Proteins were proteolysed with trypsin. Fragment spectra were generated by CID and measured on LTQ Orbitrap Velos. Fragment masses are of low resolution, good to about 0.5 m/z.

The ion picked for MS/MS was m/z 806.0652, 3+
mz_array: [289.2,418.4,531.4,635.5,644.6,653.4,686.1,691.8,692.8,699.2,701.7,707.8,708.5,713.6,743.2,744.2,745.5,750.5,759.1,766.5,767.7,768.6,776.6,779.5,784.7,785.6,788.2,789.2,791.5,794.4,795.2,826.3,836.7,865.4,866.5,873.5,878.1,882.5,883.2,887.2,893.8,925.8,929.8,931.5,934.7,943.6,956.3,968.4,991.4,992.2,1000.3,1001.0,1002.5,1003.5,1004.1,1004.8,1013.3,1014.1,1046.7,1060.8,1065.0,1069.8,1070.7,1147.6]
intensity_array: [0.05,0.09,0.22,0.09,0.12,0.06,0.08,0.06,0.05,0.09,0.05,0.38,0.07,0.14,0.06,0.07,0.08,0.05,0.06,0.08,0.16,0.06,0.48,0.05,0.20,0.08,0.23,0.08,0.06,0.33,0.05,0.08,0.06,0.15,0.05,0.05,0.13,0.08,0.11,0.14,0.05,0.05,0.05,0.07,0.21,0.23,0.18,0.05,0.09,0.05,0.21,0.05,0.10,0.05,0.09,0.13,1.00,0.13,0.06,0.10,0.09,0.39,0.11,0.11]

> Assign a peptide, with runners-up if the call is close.
* DYINM[Oxidation]IVHPAVTDEGTLIENR, probability 0.99

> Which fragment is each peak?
{"289.2": "y2", "418.4": "y3", "531.4": "y4", "635.5": "b11^2+", "644.6": "y5", "653.4": "b5", "686.1": "b12^2+", "707.8": "y13^2+", "713.6": "y19^3+", "745.5": "y6", "766.5": "b6", "776.6": "y14^2+", "826.3": "y15^2+", "836.7": "b15^2+", "865.4": "b7", "866.5": "b7 13C", "873.5": "y16-H2O^2+", "878.1": "b16-H2O^2+", "882.5": "y16^2+", "887.2": "b16^2+", "931.5": "y8", "934.7": "b17-H2O^2+", "943.6": "b17^2+", "956.3": "y17^2+", "1000.3": "b18^2+", "1002.5": "b8", "1003.5": "b8 13C", "1004.1": "y18-H2O^2+", "1013.3": "y18^2+", "1046.7": "y9", "1060.8": "y19-H2O^2+", "1065.0": "b19^2+", "1069.8": "y19^2+", "1147.6": "y10"}

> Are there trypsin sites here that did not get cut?
Count: 0.